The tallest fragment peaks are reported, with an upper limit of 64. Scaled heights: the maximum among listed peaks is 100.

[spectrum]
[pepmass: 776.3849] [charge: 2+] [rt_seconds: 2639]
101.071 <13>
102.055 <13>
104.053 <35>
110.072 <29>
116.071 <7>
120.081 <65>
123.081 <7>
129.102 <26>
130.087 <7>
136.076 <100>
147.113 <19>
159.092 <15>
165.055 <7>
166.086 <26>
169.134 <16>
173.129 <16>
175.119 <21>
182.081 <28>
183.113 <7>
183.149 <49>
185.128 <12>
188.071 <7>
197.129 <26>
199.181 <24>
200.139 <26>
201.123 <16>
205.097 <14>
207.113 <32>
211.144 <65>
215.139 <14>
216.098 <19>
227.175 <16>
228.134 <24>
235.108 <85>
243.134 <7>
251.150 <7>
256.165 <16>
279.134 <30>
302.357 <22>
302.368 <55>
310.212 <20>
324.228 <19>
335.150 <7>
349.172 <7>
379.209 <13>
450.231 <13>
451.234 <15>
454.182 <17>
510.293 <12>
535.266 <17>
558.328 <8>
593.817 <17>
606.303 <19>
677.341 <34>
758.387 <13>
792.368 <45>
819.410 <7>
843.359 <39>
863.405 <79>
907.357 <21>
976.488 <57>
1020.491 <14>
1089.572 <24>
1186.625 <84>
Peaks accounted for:
ion	m/z
y1 +R	175.12
y2 +C[Carbamidomethyl]	335.15
y4 +SI	535.27
y5 +A	606.30
y6 +A	677.34
y7 +D	792.37
y8 +A	863.41
y9 +L	976.49
y10 +L	1089.57
y11 +P	1186.63
y11^2	593.82
b2 +YA	235.11
a2	207.11
internal SI-CO	173.13
internal SI-H2O	183.11
internal PL-CO	183.15
internal LA	185.13
internal LL-CO	199.18
internal SI	201.12
internal PL	211.14
internal LL	227.18
internal PLL	324.23
internal PLLAD	510.29
imm. M	104.05
imm. Y	136.08
Proposed peptide: YAMPLLADAASIC[Carbamidomethyl]R
P(correct): 99%
PTMs: carbamidomethylation on C13; Theoretical neutral mass: 1550.7585 Da; Backbone bonds with an ion: 11 of 13; Stretches of unproven order: Y1-A2, S11-I12

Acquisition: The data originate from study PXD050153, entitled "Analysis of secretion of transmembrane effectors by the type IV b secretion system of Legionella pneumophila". The sample was prepared from Legionella pneumophila. The protease used was trypsin. The mass spectrometer used was Q Exactive, with HCD as the fragmentation method.